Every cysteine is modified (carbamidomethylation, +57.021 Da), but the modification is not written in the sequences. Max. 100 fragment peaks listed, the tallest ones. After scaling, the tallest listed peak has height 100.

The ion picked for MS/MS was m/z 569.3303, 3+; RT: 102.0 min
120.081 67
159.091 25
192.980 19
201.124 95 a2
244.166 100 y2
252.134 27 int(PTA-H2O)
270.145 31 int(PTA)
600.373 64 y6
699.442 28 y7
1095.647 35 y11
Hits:
  DLPTAIPEGLVIAATPK (fairly confident, 90%)
Elemental formula: C78H132N18O24
Theoretical neutral mass: 1704.9662 Da
Precursor error: +1.7 ppm
Intensity explained: 77%
Backbone bonds with an ion: 4 of 16

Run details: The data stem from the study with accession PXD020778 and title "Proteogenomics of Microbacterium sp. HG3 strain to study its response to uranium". The specimen is from Microbacterium sp. Conditions of this sample: strain: HG3. For digestion, trypsin was used. For these measurements the instrument was Q Exactive HF.